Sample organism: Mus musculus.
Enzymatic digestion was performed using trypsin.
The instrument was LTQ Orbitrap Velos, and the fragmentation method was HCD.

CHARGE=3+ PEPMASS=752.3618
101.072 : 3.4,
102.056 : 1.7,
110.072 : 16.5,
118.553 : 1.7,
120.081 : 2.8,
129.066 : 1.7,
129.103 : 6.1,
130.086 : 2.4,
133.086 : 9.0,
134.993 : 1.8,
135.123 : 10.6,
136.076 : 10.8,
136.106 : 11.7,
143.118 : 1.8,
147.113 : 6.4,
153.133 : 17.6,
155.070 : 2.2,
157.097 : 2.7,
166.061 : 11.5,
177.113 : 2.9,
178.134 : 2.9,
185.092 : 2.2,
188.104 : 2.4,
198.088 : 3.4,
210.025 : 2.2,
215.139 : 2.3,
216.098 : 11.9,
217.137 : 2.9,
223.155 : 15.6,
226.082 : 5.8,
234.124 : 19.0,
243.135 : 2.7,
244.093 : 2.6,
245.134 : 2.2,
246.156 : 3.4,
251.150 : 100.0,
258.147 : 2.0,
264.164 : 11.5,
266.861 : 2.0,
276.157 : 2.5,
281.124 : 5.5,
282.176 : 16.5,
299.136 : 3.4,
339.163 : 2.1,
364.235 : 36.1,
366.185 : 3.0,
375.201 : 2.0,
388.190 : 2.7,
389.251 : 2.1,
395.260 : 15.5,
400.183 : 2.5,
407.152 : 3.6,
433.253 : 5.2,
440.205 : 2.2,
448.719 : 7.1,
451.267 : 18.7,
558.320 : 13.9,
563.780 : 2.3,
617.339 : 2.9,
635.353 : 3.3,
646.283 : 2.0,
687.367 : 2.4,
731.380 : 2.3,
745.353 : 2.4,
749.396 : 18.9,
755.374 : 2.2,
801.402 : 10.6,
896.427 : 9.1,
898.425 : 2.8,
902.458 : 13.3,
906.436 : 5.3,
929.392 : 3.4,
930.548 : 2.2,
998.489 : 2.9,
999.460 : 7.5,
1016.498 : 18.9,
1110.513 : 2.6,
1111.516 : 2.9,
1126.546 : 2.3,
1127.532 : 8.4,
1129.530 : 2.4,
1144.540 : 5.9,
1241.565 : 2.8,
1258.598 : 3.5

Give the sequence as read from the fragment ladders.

At charge 3+, a precursor m/z of 752.3618 gives a neutral mass of 2254.064 Da.

y ions, from the C-terminus, starting at water plus a proton (19.018):
y1 153.133: +134.115 = K(+6.02)
y2 282.176: +129.043 = E
y3 395.260: +113.084 = L/I
y4 558.320: +163.060 = Y
y5 687.367: +129.047 = E
y6 801.402: +114.035 = N
y7 902.458: +101.056 = T
y8 1016.498: +114.040 = N
y10 1258.598: +242.100 = a gap that could be N + Q
Difference between MH+ and the last y ion: 996.47 = an unresolved gap

b fragments, read from the N-terminus, starting with one proton (1.007):
b2 251.150: +250.143 = a gap that could be H + L/I
b3 364.235: +113.085 = L/I
b4 451.267: +87.032 = S
b6 635.353: +184.086 = a gap that could be P + S
b7 749.396: +114.043 = N
b8 896.427: +147.031 = M(+15.99)
b10 1111.516: +215.089 = a gap that could be N + T, or Q + S

Across the two ladders, b 896.427 to the complement of y 1258.598: 101.05 = T
Across the two ladders, b 1111.516 to the complement of y 1258.598: 114.04 = N
Across the two ladders, b 1111.516 to the complement of y 1016.498: 128.06 = Q

That gives <gap 250.143>LS<gap 184.086>NM(+15.99)TNQNTNEYLEK(+6.02); these steps do not settle the rest. L stands for leucine or isoleucine, which have the same mass.

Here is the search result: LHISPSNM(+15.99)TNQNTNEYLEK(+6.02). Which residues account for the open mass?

Gap 250.143 -> LH (250.143)
Gap 184.086 -> PS (184.085)
Its calculated mass is 2254.063 Da, and the precursor gives 2254.064.

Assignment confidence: almost certain, 99%
Fragment ions: 251.150 b2+, 364.235 b3+, 749.396 b7+, 1016.498 y8+, 451.267 b4+, 153.133 y1+, 282.176 y2+, 110.072 imm H, 223.155 a2+, 395.260 y3+, 558.320 y4+, 902.458 y7+, 216.098 int TN, 136.106 y1-NH3+, 264.164 y2-H2O+, 136.076 imm Y, 135.123 y1-H2O+, 801.402 y6+, 896.427 b8+, 1127.532 y9-NH3+, 448.719 b8++, 226.082 int NE-H2O, 281.124 int PSN-H2O, 433.253 b4-H2O+, 1258.598 y10+, 299.136 int PSN, 198.088 int TN-H2O, 101.072 imm Q, 635.353 b6+, 998.489 y8-H2O+, 1111.516 b10+, 617.339 b6-H2O+, 1241.565 y10-NH3+, 243.135 int LE, 157.097 int SP-CO, 244.093 int NE, 188.104 int TN-CO, 687.367 y5+, 563.780 y9-H2O++, 1126.546 y9-H2O+, 215.139 int LE-CO, 731.380 b7-H2O+, 185.092 int SP, 440.205 b8-NH3++, 375.201 b7++, 102.056 imm E